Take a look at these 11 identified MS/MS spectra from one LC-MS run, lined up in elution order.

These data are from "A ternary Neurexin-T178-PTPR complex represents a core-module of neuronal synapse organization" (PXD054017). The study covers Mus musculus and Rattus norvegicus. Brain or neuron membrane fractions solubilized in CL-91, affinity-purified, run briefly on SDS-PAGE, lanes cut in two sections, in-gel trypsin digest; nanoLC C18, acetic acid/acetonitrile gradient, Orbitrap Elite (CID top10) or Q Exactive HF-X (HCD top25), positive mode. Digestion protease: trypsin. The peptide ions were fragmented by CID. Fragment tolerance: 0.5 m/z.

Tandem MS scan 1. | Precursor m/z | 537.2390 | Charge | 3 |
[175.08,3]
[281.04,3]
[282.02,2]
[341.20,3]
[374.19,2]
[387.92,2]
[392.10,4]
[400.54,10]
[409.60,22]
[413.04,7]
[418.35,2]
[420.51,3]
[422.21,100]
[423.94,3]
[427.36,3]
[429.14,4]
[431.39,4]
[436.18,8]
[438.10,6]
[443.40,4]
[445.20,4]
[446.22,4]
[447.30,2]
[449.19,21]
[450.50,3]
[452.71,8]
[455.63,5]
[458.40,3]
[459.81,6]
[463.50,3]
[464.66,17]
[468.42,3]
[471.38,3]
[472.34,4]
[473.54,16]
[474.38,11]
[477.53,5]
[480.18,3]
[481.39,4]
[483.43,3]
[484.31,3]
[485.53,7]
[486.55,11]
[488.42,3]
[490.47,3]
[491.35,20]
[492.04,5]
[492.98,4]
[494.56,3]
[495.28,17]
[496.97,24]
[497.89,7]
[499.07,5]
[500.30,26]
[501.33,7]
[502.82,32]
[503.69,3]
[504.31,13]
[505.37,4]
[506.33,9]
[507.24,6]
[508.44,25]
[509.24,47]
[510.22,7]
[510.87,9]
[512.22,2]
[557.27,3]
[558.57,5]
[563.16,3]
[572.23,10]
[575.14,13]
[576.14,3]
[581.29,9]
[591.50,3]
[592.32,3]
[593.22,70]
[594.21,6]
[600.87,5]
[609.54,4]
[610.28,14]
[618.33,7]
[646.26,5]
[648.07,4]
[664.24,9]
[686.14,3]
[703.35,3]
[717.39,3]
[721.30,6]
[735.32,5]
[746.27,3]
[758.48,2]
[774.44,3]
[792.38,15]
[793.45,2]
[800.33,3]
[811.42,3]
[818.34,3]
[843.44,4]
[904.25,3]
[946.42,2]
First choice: LGPHEGGSGPGAGSGGC[+57.0215]R
Estimated probability: 99%
Not ruled out: none close
Theoretical neutral mass: 1608.7063 Da
Matched intensity: 37%
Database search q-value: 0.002
Precursor neutral mass: 1608.695 Da
Order not shown by the fragments: L1-S8, G13-S14, G16-C17
Peak labels: {"y(1)": 175.08, "y(3)": 392.10, "y(9)++": 409.60, "y(4)": 449.19, "b(11)-H2O++": 464.66, "b(11)++ or y(11)-NH3++": 473.54, "b(12)-H2O++": 500.30, "a(5)": 506.33, "b(12)++": 509.24, "b(14)-H2O++": 572.23, "y(6)-H2O": 575.14, "y(6)-H2O 13C": 576.14, "b(14)++": 581.29, "y(6)": 593.22, "y(6) 13C": 594.21, "y(7)": 664.24, "y(8)": 721.30, "b(8)": 735.32, "b(9)": 792.38, "b(9) 13C": 793.45, "y(9)": 818.34, "b(11)": 946.42}

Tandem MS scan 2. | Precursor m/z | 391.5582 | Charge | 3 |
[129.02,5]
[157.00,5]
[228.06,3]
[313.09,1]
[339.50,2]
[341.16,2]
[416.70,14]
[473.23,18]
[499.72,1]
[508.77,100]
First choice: GVALSLDDVKR
Estimated probability: 90%
Not ruled out: none close
Theoretical neutral mass: 1171.6561 Da
Matched intensity: 95%
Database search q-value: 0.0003
Precursor neutral mass: 1171.653 Da
Order not shown by the fragments: G1-V2, S5-R11
Peak labels: {"a(2)": 129.02, "b(3)": 228.06, "y(9)+++": 339.50, "b(4)": 341.16, "y(7)++": 416.70, "y(8)++": 473.23, "y(9)++": 508.77}

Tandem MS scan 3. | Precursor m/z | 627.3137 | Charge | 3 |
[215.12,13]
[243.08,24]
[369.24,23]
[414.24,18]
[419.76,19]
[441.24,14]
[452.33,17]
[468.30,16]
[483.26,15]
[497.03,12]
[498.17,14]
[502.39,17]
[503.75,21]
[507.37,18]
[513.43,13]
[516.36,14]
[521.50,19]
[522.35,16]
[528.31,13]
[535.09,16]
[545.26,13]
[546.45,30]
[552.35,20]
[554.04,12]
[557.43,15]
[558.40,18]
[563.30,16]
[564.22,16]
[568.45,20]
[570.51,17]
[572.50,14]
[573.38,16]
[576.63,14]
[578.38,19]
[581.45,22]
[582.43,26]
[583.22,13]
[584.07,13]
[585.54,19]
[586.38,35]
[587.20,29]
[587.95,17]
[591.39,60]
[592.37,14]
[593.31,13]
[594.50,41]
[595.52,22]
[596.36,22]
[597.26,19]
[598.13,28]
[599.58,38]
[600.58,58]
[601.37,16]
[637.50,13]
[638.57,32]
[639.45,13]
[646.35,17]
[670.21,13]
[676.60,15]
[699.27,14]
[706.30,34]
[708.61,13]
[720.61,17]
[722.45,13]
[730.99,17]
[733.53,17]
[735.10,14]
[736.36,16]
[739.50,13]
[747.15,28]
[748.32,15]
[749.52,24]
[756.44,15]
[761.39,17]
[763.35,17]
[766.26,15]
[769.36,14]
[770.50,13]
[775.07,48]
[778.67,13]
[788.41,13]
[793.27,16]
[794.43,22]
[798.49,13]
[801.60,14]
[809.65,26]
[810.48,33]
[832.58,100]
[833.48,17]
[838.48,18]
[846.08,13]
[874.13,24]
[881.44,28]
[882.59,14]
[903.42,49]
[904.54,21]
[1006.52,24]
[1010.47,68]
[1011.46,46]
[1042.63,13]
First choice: MAQALALQAGSPEDGAPPR
Estimated probability: 90%
Not ruled out: none close
Theoretical neutral mass: 1878.9258 Da
Matched intensity: 9%
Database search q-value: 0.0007
Protein match: Liprin-alpha-3 (Ppfia3, P60469)
Organism: Mus musculus
Precursor neutral mass: 1878.919 Da
Order not shown by the fragments: M1-A6, Q8-S11, E13-A16, P17-R19
Peak labels: {"y(3)": 369.24, "b(12)++": 570.51, "b(6)": 586.38, "y(12)++": 591.39, "b(7)": 699.27, "b(16)++": 756.44, "y(8)": 838.48, "b(11)": 1042.63}

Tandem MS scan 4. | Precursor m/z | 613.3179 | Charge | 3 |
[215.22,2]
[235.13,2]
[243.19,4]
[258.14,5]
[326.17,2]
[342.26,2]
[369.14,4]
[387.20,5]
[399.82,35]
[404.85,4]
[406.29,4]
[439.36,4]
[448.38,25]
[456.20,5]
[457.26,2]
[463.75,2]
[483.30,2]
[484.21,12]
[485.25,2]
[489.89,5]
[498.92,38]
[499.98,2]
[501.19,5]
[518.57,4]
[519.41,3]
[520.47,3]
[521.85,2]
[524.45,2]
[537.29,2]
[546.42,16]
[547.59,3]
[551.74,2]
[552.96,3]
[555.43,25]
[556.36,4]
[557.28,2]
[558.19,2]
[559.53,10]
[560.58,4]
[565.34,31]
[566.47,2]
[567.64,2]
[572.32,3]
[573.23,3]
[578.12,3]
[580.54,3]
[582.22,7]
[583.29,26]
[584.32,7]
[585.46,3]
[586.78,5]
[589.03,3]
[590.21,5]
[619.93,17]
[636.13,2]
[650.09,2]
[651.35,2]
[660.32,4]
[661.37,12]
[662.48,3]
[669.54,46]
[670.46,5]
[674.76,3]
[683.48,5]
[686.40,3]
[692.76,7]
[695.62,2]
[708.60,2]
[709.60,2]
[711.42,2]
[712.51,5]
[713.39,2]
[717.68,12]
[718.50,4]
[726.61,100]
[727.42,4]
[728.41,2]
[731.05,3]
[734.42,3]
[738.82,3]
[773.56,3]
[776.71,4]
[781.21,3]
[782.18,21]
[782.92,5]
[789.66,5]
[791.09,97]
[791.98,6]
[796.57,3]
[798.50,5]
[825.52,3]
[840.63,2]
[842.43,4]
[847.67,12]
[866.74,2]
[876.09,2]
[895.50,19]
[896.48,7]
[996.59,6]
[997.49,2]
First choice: SGLENVELTPHAAIC[+57.0215]VK
Estimated probability: 99%
Not ruled out: none close
Theoretical neutral mass: 1836.9404 Da
Matched intensity: 71%
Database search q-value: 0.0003
Protein match: Protein FAM171B (Fam171b, Q14CH0)
Organism: Mus musculus
Precursor neutral mass: 1836.932 Da
Order not shown by the fragments: S1-G2, A12-I14, C15-K17
Peak labels: {"b(3)": 258.14, "b(4)": 387.20, "y(7)++": 399.82, "y(3)": 406.29, "y(8)++": 448.38, "b(5)-NH3": 484.21, "b(5)-NH3 13C": 485.25, "y(9)++": 498.92, "y(10)-H2O++": 546.42, "y(10)++": 555.43, "y(15)-H2O+++": 559.53, "y(15)+++": 565.34, "b(6)-NH3": 583.29, "b(6)-NH3 13C": 584.32, "y(11)++": 619.93, "y(6)": 661.37, "y(6) 13C": 662.48, "y(12)++": 669.54, "y(13)++": 726.61, "y(14)-H2O++": 782.18, "y(14)++": 791.09, "y(7)": 798.50, "b(8)": 842.43, "y(15)++": 847.67, "y(8)": 895.50, "y(8) 13C": 896.48, "y(9)": 996.59, "y(9) 13C": 997.49}

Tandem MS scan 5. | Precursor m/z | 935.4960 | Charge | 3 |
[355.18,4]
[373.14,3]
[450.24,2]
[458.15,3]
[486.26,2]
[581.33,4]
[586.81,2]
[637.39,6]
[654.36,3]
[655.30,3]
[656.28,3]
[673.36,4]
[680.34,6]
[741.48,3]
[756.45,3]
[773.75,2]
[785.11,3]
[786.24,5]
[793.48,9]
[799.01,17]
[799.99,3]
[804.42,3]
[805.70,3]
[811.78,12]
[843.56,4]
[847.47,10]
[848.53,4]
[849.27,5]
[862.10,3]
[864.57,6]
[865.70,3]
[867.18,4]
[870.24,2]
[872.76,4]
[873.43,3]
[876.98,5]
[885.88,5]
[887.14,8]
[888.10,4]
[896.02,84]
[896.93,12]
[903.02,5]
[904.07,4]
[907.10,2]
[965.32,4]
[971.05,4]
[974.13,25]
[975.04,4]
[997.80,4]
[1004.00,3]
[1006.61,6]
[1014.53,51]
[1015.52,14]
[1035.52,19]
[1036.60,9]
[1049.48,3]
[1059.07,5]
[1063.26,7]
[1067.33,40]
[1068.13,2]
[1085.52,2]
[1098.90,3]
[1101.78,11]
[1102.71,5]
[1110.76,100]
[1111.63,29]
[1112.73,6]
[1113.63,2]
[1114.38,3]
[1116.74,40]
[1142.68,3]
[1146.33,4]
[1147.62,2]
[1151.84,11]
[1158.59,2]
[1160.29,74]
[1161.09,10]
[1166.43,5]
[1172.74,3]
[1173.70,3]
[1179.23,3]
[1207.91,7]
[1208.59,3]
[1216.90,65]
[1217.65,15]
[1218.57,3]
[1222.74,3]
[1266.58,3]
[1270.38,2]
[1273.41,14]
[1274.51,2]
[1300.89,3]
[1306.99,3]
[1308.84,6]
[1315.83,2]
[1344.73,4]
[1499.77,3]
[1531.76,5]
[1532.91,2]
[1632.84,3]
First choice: STAILVSWRPPPPETHNGALVGYSVR
Estimated probability: 99%
Not ruled out: none close
Theoretical neutral mass: 2803.4769 Da
Matched intensity: 67%
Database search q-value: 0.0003
Precursor neutral mass: 2803.466 Da
Order not shown by the fragments: S1-T2, P13-E14, N17-G18, G22-Y23, S24-V25
Peak labels: {"b(4)-H2O": 355.18, "b(4)": 373.14, "b(5)": 486.26, "y(5)": 581.33, "b(7)-H2O": 654.36, "y(6)": 680.34, "y(7)": 793.48, "y(15)++": 799.01, "y(22)+++": 811.78, "y(16)++ or y(8)-NH3": 847.47, "y(8)": 864.57, "y(8) 13C": 865.70, "y(17)++": 896.02, "b(18)++": 971.05, "y(18)++": 974.13, "b(19)++": 1006.61, "b(9)": 1014.53, "b(9) 13C": 1015.52, "y(10)": 1035.52, "y(10) 13C": 1036.60, "y(19)++": 1067.33, "y(20)-H2O++": 1101.78, "y(20)++": 1110.76, "y(21)-NH3++": 1151.84, "y(21)++": 1160.29, "y(11)": 1172.74, "b(11)": 1208.59, "y(22)++": 1216.90, "b(23)++": 1222.74, "y(23)++": 1273.41, "y(24)++": 1308.84, "b(25)++": 1315.83, "y(14)": 1499.77, "b(14)": 1531.76, "b(14) 13C": 1532.91, "b(15)": 1632.84}

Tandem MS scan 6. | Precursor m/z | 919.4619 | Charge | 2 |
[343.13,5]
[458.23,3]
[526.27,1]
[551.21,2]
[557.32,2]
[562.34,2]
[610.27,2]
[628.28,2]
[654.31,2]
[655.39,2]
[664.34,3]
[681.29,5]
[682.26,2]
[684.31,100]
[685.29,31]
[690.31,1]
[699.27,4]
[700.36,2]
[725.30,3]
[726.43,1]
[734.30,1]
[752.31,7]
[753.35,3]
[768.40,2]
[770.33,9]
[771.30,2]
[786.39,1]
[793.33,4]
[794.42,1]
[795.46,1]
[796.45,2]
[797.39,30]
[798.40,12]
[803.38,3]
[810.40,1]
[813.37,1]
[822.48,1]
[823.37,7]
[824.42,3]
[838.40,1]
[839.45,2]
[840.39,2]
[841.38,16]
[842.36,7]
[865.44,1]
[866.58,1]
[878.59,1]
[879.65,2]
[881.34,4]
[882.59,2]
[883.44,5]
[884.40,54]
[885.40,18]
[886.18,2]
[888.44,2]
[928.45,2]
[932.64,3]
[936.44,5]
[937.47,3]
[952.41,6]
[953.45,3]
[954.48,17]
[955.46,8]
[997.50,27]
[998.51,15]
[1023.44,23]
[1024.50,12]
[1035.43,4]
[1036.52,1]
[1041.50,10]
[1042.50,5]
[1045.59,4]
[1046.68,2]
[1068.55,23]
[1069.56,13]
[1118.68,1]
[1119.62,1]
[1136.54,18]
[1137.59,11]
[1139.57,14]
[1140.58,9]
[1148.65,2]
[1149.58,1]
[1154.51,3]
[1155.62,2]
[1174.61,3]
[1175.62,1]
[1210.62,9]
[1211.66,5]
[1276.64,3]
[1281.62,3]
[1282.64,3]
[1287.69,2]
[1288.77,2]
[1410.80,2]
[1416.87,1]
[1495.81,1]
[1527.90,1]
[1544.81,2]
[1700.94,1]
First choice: AGLGEEAAAALSIPEDAPR
Estimated probability: 99%
Not ruled out: none close
Theoretical neutral mass: 1836.9218 Da
Matched intensity: 82%
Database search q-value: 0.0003
Protein match: Receptor-type tyrosine-protein phosphatase S (Ptprs, B0V2N1)
Organism: Mus musculus
Precursor neutral mass: 1836.909 Da
Order not shown by the fragments: A1-E6, P14-E15, A17-R19
Peak labels: {"y(3)": 343.13, "y(4)": 458.23, "b(7)-H2O": 610.27, "b(7)": 628.28, "b(8)-H2O": 681.29, "b(8)-H2O 13C": 682.26, "y(6)": 684.31, "y(6) 13C": 685.29, "b(8)": 699.27, "b(8) 13C": 700.36, "b(9)-H2O": 752.31, "b(9)": 770.33, "b(9) 13C": 771.30, "y(7)": 797.39, "y(7) 13C": 798.40, "b(10)-H2O": 823.37, "b(10)-H2O 13C": 824.42, "b(10)": 841.38, "b(10) 13C": 842.36, "y(8)": 884.40, "y(8) 13C": 885.40, "b(11)-H2O": 936.44, "b(11)": 954.48, "b(11) 13C": 955.46, "y(9)": 997.50, "y(9) 13C": 998.51, "b(12)-H2O": 1023.44, "b(12)-H2O 13C": 1024.50, "b(12)": 1041.50, "b(12) 13C": 1042.50, "y(10)": 1068.55, "y(10) 13C": 1069.56, "b(13)-H2O": 1136.54, "b(13)-H2O 13C": 1137.59, "y(11)": 1139.57, "y(11) 13C": 1140.58, "b(13)": 1154.51, "b(13) 13C": 1155.62, "y(12)": 1210.62, "y(12) 13C": 1211.66, "y(13)": 1281.62, "y(13) 13C": 1282.64}

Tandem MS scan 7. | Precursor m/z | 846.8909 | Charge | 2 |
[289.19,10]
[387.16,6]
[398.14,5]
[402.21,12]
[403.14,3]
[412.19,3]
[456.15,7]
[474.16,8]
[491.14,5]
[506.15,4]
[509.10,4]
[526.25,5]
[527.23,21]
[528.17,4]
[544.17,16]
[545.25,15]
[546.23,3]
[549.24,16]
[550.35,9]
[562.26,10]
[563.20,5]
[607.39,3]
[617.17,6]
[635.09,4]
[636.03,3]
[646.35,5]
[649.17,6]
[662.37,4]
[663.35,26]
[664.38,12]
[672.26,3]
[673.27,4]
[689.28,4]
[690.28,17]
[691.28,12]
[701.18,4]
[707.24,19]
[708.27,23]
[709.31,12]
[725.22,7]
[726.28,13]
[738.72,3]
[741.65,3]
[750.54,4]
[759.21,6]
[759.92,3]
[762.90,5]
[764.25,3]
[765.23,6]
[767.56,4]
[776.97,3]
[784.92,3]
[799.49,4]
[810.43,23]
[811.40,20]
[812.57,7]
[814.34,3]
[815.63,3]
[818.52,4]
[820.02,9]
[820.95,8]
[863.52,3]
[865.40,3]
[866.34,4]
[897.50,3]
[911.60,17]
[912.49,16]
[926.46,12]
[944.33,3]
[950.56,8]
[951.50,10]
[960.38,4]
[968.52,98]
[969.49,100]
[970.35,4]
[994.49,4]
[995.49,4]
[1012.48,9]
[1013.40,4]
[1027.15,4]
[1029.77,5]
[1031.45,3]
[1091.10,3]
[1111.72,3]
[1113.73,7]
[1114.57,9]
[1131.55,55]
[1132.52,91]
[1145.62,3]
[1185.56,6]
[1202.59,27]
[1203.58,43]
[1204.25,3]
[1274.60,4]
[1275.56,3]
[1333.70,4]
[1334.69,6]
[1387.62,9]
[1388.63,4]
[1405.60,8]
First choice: GTSNMAYGTFNFLGGR
Estimated probability: 99%
Not ruled out: none close
Theoretical neutral mass: 1691.7726 Da
Matched intensity: 45%
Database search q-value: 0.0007
Precursor neutral mass: 1691.767 Da
Order not shown by the fragments: G1-N4, G14-R16
Peak labels: {"y(3)": 289.19, "y(4)": 402.21, "y(4) 13C": 403.14, "b(5)-NH3": 474.16, "b(5)": 491.14, "b(6)-H2O": 544.17, "y(5)": 549.24, "b(6)": 562.26, "b(6) 13C": 563.20, "y(6)-NH3": 646.35, "y(6)": 663.35, "y(6) 13C": 664.38, "b(7)-H2O": 707.24, "b(7)-NH3": 708.27, "b(7)-NH3 13C": 709.31, "b(7)": 725.22, "b(8)-H2O": 764.25, "b(8)-NH3": 765.23, "y(7)": 810.43, "b(9)-H2O": 865.40, "b(9)-NH3": 866.34, "y(8)": 911.60, "y(9)-H2O": 950.56, "y(9)-NH3": 951.50, "y(9)": 968.52, "b(10)-H2O": 1012.48, "y(10)-NH3": 1114.57, "y(10)": 1131.55, "y(11)-NH3": 1185.56, "y(11)": 1202.59, "b(12)-NH3": 1274.60, "b(12)-NH3 13C": 1275.56, "y(12)": 1333.70, "b(13)-NH3": 1387.62, "b(13)-NH3 13C": 1388.63}

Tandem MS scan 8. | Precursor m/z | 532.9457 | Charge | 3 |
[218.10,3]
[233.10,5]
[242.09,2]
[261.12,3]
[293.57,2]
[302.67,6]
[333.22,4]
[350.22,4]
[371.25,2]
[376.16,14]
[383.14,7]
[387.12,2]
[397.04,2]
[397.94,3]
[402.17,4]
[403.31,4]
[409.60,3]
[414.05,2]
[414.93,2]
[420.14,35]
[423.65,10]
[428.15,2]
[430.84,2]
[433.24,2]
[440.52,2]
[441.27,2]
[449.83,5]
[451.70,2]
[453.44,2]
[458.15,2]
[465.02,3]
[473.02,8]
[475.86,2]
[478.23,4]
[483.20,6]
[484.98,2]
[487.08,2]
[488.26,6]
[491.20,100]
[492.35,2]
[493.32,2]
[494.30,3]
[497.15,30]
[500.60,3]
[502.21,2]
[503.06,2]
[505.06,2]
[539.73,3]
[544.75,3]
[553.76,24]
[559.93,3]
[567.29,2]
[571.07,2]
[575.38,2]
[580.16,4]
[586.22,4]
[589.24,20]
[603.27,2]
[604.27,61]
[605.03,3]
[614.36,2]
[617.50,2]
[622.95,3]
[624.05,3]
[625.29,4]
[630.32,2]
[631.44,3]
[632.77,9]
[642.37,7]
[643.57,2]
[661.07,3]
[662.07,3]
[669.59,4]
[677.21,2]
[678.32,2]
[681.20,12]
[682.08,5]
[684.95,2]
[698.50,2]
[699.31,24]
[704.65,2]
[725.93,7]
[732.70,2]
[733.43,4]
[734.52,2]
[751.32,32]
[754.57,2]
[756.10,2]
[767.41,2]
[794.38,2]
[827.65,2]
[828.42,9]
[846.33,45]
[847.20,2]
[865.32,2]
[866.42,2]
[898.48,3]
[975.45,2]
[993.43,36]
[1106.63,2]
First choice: IQEGTLGFFIASDAK
Estimated probability: 99%
Not ruled out: none close
Theoretical neutral mass: 1595.8195 Da
Matched intensity: 73%
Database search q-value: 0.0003
Precursor neutral mass: 1595.815 Da
Order not shown by the fragments: I1-Q2, E3-G4, T5-L6, A14-K15
Peak labels: {"y(2)": 218.10, "b(2)": 242.09, "y(3)": 333.22, "y(7)++": 376.16, "y(4)-H2O": 402.17, "y(4)": 420.14, "b(8)++": 423.65, "b(4)": 428.15, "y(8)++": 449.83, "y(9)++": 478.23, "y(5)": 491.20, "y(5) 13C": 492.35, "b(9)++": 497.15, "b(10)++": 553.76, "y(6)-H2O": 586.22, "b(11)++": 589.24, "y(6)": 604.27, "b(6)-NH3": 625.29, "b(12)++": 632.77, "b(6)": 642.37, "b(6) 13C": 643.57, "y(13)++": 678.32, "b(13)-H2O++ or b(7)-H2O": 681.20, "b(7)": 699.31, "y(7)": 751.32, "b(8)-H2O": 828.42, "b(8)": 846.33, "b(8) 13C": 847.20, "y(8)": 898.48, "b(9)-H2O": 975.45, "b(9)": 993.43}

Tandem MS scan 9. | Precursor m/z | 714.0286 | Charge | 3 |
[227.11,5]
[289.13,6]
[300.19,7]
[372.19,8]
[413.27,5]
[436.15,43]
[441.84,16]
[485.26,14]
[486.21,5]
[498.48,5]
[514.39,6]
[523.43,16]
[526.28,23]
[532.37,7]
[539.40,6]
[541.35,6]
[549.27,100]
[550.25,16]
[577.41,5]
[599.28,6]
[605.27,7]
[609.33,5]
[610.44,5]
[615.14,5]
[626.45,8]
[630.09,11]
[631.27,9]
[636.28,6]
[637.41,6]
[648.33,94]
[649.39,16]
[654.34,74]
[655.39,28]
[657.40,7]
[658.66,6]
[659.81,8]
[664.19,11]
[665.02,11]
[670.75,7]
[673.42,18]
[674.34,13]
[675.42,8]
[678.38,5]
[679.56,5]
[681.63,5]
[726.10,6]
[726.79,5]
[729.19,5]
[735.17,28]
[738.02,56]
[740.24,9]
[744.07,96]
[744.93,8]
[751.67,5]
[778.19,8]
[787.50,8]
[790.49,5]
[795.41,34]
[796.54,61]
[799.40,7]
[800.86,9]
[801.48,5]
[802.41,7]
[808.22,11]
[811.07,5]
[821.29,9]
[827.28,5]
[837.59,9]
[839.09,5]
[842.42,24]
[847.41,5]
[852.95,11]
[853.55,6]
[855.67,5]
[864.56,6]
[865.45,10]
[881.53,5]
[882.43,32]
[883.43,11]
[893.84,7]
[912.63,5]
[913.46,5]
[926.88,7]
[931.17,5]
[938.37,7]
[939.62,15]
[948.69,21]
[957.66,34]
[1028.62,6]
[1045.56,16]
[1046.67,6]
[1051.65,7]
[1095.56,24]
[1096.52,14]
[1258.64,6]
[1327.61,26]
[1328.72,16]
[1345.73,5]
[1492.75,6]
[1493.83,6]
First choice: LIADLQPNTEYSFVLM[+15.9949]NR
Estimated probability: 99%
Not ruled out: none close
Theoretical neutral mass: 2139.0670 Da
Matched intensity: 67%
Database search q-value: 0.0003
Precursor neutral mass: 2139.064 Da
Order not shown by the fragments: A3-D4, P7-N8, T9-E10, N17-R18
Peak labels: {"b(2)": 227.11, "y(2)": 289.13, "b(4)": 413.27, "y(3)": 436.15, "y(7)++": 441.84, "y(8)++": 523.43, "b(5)": 526.28, "y(4)": 549.27, "y(4) 13C": 550.25, "b(11)++": 630.09, "b(6)-NH3": 637.41, "y(5)": 648.33, "y(5) 13C": 649.39, "b(6)": 654.34, "b(6) 13C": 655.39, "b(12)++": 673.42, "b(13)-H2O++": 738.02, "y(12)++": 744.07, "y(6)": 795.41, "b(14)++": 796.54, "y(13)++": 808.22, "b(8)-H2O": 847.41, "b(15)++": 852.95, "b(8)": 865.45, "y(7)": 882.43, "y(7) 13C": 883.43, "y(16)++": 957.66, "y(8)": 1045.56, "y(8) 13C": 1046.67, "b(10)": 1095.56, "b(10) 13C": 1096.52, "b(11)": 1258.64, "b(12)-H2O": 1327.61, "b(12)-H2O 13C": 1328.72, "b(12)": 1345.73, "b(13)": 1492.75, "b(13) 13C": 1493.83}

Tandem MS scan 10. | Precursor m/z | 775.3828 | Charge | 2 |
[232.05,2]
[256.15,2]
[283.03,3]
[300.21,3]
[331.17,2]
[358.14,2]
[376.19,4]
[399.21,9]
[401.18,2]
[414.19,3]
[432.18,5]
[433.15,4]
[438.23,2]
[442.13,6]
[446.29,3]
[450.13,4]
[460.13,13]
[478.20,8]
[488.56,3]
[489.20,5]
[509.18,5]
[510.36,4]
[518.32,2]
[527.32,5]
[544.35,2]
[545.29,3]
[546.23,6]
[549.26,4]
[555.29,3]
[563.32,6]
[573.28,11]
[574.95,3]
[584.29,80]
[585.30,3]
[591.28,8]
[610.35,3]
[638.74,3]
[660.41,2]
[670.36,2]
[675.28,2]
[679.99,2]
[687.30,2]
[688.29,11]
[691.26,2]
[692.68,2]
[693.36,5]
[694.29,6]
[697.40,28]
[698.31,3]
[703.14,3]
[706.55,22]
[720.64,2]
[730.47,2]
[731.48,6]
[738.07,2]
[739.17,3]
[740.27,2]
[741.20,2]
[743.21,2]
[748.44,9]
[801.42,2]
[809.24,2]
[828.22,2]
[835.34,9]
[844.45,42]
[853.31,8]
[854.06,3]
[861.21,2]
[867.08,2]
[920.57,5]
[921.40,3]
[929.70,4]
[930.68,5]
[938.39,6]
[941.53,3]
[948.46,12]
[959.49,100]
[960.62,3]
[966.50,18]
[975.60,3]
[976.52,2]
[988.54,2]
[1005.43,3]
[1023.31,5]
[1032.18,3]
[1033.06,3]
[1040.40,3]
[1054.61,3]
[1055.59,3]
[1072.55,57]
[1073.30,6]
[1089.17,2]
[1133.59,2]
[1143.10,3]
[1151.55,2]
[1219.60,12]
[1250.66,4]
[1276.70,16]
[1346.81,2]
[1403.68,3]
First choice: NSQHYTLDFLSPK
Estimated probability: 85%
Not ruled out: NSQHYTLDLFSPK (5%)
Two adjacent residues could be the other way round.
Theoretical neutral mass: 1548.7573 Da
Matched intensity: 28%
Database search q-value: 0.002
Precursor neutral mass: 1548.751 Da
Order not shown by the fragments: N1-Y5, F9-L10, S11-P12
Peak labels for the leading candidate: {"y(3)": 331.17, "b(4)-NH3": 450.13, "y(6)": 706.55, "b(6)": 731.48, "b(7)": 844.45, "y(8)": 920.57, "y(8) 13C": 921.40, "b(8)-H2O": 941.53, "b(8)": 959.49, "b(8) 13C": 960.62, "b(10)": 1219.60, "b(12)": 1403.68}

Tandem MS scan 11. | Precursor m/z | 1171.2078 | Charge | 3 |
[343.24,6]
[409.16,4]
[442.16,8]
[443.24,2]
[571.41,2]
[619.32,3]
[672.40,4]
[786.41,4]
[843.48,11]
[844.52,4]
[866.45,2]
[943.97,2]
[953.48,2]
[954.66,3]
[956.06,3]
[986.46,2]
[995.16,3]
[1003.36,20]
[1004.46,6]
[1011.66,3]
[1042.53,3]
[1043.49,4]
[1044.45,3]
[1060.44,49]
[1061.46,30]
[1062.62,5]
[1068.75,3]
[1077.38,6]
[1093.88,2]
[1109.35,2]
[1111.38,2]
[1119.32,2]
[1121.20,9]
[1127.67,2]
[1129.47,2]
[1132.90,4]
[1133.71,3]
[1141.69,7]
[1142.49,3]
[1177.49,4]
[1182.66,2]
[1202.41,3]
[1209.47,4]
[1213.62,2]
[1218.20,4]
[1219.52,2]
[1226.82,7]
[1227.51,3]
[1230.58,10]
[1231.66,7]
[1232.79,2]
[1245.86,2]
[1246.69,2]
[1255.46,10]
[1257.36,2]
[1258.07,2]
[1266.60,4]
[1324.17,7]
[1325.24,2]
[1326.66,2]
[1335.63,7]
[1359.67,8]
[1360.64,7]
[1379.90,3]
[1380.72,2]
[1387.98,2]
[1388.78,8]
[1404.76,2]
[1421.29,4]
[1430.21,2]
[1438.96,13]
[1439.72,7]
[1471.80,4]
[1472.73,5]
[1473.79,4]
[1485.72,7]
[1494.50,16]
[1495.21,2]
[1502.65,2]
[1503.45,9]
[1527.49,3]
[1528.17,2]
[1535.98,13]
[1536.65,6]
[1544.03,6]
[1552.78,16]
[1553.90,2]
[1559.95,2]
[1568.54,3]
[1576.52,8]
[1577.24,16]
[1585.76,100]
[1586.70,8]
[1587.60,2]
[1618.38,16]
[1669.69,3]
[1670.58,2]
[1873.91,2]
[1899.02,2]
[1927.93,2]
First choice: NYMVQTEDQYGFIHEALLEAVGC[+57.0215]GNTEVPAR
Estimated probability: 99%
Not ruled out: none close
Theoretical neutral mass: 3510.6184 Da
Matched intensity: 59%
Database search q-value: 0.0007
Protein match: Receptor-type tyrosine-protein phosphatase S (Ptprs, B0V2N1)
Organism: Mus musculus
Precursor neutral mass: 3510.602 Da
Order not shown by the fragments: N1-M3, T6-E7, D8-Q9, Y10-A16, A20-V21, T26-E27, P29-R31
Peak labels: {"y(3)": 343.24, "b(3)": 409.16, "y(4)": 442.16, "y(4) 13C": 443.24, "b(5)-NH3": 619.32, "y(6)": 672.40, "y(7)": 786.41, "y(8)": 843.48, "y(8) 13C": 844.52, "b(7)": 866.45, "y(9)-NH3": 986.46, "y(9)": 1003.36, "y(9) 13C": 1004.46, "y(10)-H2O": 1042.53, "y(10)-NH3": 1043.49, "y(10)": 1060.44, "y(10) 13C": 1061.46, "b(9)": 1109.35, "b(21)++": 1226.82, "y(12)": 1230.58, "y(12) 13C": 1231.66, "b(10)-NH3 or b(22)++": 1255.46, "y(13)": 1359.67, "y(13) 13C": 1360.64, "y(26)++": 1438.96, "y(14)": 1472.73, "y(14) 13C": 1473.79, "y(27)-NH3++": 1494.50, "y(27)++": 1502.65, "b(27)++": 1535.98, "b(28)-H2O++ or b(28)-NH3++": 1576.52, "y(15)": 1585.76, "y(15) 13C": 1586.70}